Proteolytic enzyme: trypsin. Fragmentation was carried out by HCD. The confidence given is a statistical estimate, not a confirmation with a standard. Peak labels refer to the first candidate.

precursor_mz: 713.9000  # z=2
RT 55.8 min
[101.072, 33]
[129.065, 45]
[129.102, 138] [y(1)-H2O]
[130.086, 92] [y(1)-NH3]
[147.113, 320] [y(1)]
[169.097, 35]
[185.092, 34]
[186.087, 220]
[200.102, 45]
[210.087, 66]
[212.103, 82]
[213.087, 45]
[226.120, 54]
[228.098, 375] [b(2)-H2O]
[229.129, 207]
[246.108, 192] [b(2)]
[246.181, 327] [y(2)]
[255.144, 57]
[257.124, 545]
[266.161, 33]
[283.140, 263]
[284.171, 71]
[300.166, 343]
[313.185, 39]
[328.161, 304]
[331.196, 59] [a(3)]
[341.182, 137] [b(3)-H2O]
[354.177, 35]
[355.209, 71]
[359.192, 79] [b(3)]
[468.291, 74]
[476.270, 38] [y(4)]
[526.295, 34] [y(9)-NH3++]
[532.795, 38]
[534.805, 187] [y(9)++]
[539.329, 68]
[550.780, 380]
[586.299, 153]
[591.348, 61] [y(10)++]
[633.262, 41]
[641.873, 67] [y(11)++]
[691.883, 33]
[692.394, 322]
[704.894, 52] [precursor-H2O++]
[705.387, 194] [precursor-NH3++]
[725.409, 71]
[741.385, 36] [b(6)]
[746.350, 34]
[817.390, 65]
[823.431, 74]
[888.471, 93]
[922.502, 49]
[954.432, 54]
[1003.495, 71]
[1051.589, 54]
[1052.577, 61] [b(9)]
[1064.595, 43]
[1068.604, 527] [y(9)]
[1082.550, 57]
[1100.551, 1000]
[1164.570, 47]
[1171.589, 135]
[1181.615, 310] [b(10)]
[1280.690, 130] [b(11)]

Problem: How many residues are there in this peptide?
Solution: Length: 12 residues.

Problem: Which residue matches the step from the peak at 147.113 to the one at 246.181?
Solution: Between the peaks lies a gap of 99.068, matching valine (V), for which the residue mass is 99.068.

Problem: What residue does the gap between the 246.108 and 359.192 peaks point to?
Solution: That is a gap of 113.084, so it matches leucine or isoleucine (L/I) (residue mass 113.084).

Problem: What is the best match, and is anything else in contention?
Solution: (carb)-TTLPERPLTEVK (very strong, 99%)
Another precursor seems to contribute: AGGAAPDYWALAHK, charge 2, m/z 714.36; its peaks: 129.065 is b(2) | 186.087 is b(3) | 257.124 is b(4) | 284.171 is y(2) | 328.161 is b(5) | 355.209 is y(3) | 468.291 is y(4) | 539.329 is y(5) | 725.409 is y(6) | 888.471 is y(7) | 1003.495 is y(8) | 1100.551 is y(9) | 1171.589 is y(10)